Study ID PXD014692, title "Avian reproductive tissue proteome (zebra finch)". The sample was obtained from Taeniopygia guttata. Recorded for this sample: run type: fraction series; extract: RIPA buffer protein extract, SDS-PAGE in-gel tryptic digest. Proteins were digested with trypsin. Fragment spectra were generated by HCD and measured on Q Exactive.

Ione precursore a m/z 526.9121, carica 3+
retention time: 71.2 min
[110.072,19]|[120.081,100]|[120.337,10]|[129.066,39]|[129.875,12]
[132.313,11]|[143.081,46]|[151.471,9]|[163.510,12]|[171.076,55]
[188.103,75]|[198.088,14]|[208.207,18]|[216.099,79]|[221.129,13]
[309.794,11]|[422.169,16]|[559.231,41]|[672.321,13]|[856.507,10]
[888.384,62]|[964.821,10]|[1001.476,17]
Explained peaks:
y3+: 422.169
y4+: 559.231
y5+: 672.321
y7+: 888.384
y8+: 1001.476
b2+: 216.099
b2-H2O+: 198.088
a2+: 188.103
imm H: 110.072
imm F: 120.081
Best hit: NTFSQLSELHC[+57.0215]DK
Probability correct: 0.99
Also possible: none
Modified residues: carbamidomethylation on C11
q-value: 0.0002
Measured neutral mass: 1577.714 Da